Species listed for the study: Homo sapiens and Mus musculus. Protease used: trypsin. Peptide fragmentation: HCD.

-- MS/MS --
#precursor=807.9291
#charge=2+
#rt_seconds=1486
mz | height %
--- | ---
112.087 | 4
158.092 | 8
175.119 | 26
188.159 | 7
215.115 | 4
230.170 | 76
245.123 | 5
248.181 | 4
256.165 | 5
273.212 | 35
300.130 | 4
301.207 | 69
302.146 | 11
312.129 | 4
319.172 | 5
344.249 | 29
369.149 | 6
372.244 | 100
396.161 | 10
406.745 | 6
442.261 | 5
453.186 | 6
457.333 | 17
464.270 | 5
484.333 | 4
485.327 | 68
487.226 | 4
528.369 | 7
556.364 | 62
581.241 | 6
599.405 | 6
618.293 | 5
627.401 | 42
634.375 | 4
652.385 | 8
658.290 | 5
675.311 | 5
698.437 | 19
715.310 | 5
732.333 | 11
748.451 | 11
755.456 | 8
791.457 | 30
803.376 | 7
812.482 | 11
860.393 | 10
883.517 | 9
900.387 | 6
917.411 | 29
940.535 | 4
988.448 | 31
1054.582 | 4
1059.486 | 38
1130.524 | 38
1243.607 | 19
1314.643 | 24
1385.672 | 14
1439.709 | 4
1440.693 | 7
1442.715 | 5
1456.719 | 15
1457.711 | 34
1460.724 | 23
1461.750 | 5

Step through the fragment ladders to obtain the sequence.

The precursor at m/z 807.9291 with charge 2+ has a neutral mass of 1613.844 Da.

The y series goes from the C-terminus, and its starting value is water plus a proton (19.018):
y1 175.119: +156.101 = R
y3 319.172: +144.053 = tentatively G + S, order unknown
y? 618.293: +299.121 = a stretch of undetermined residues
y? 675.311: +57.018 = G
y? 732.333: +57.022 = G
y? 803.376: +71.043 = A
y? 860.393: +57.017 = G
y? 917.411: +57.018 = G
y? 988.448: +71.037 = A
y? 1059.486: +71.038 = A
y? 1130.524: +71.038 = A
y? 1243.607: +113.083 = L/I
y? 1314.643: +71.036 = A
Intact peptide (MH+) less the final y ion: 300.21 = A with the terminal +229.16

Stepping through the b ions from the N-terminus, beginning from a proton (1.007):
b1 301.207: +300.200 = A with the terminal +229.16
b2 372.244: +71.037 = A
b3 485.327: +113.083 = L/I
b4 556.364: +71.037 = A
b5 627.401: +71.037 = A
b6 698.437: +71.036 = A
b7 755.456: +57.019 = G
b8 812.482: +57.026 = G
b9 883.517: +71.035 = A
b10 940.535: +57.018 = G
b? 1054.582: +114.047 = a gap consistent with N, or G + G

Between the cleavages of b 1054.582 and y 618.293, by the precursor mass: 57.02 = G
Between the cleavages of b 1054.582 and y 319.172, by the precursor mass: 242.10 = tentatively N + Q, order unknown

These singly charged ions give only part of the sequence: (tmt)-AALAAAGGAGGG[242.10][144.053]R. Each L may be isoleucine.

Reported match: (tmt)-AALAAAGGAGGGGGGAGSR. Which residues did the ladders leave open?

GGGA weighs 242.102, for the gap of 242.10.
GS weighs 144.053, for the gap of 144.053.
Whole peptide: calculated 1613.844 Da, measured 1613.844.

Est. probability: 0.99
Peak identities:
  112.087 imm(R-NH3)
  158.092 y_1-NH3
  175.119 y_1
  230.170 intact tag
  245.123 y_2-NH3
  256.165 internal ALA
  273.212 a_1
  301.207 b_1
  302.146 y_3-NH3
  319.172 y_3
  344.249 a_2
  372.244 b_2
  457.333 a_3
  485.327 b_3
  487.226 y_6-NH3
  528.369 a_4
  556.364 b_4
  599.405 a_5
  618.293 y_8
  627.401 b_5
  658.290 y_9-NH3
  675.311 y_9
  698.437 b_6
  715.310 y_10-NH3
  732.333 y_10
  755.456 b_7
  803.376 y_11
  812.482 b_8
  860.393 y_12
  883.517 b_9
  900.387 y_13-NH3
  917.411 y_13
  940.535 b_10
  988.448 y_14
  1054.582 b_12
  1059.486 y_15
  1130.524 y_16
  1243.607 y_17
  1314.643 y_18